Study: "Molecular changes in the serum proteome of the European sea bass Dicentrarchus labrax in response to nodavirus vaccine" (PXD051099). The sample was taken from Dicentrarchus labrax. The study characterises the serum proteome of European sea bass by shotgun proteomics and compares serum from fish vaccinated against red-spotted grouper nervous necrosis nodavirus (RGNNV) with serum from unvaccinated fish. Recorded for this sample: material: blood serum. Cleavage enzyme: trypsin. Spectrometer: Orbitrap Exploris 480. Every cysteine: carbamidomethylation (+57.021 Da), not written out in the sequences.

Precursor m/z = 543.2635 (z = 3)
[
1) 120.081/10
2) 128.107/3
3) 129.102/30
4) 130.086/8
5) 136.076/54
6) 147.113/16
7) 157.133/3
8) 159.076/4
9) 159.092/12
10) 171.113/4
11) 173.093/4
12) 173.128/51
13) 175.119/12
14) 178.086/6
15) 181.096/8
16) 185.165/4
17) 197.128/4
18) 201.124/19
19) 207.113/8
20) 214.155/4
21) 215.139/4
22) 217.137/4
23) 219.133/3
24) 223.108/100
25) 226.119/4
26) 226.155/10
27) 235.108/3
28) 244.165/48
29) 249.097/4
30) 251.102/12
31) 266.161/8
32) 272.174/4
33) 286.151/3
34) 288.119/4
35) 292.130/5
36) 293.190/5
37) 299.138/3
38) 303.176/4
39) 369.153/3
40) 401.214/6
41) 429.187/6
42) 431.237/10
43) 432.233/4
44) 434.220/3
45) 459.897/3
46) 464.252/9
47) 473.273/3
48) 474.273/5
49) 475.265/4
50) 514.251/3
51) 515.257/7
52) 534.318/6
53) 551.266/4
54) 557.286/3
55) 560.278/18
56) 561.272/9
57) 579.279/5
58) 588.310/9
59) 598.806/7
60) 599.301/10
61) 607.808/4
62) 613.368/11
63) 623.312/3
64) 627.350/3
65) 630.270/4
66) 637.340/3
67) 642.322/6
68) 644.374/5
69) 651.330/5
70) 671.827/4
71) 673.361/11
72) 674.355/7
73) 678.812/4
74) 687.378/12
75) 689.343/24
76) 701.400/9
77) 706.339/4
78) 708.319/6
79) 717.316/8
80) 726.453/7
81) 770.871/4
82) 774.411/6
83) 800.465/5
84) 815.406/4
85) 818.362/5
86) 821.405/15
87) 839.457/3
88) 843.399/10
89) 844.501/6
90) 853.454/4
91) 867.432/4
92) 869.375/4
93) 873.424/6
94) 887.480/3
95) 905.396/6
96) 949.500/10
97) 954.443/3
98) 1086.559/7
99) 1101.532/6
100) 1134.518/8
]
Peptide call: SYYQHKLEDGYPK 99%
PTMs: none | Formula: C75H106N18O23 | Matched intensity: 45% | Cleavages seen: 11 of 12 | Specificity: one end was not made by the enzyme | Residues whose order the peaks leave open: G10-Y11
Matched peaks: 223.108 is a2; 136.076 is imm(Y); 244.165 is y2; 129.102 is y1-18; 689.343 is y11^2; 147.113 is y1; 821.405 is y7; 251.102 is b2; 599.301 is y10-17^2; 949.500 is y8; 226.155 is y2-18; 561.272 is y5-18; 464.252 is y4; 130.086 is y1-17; 1086.559 is y9; 598.806 is y10-18^2; 708.319 is y6; 429.187 is int YQH; 579.279 is y5; 607.808 is y10^2; 770.871 is y12^2; 557.286 is int YQHK; 514.251 is y12^3; 459.897 is y11^3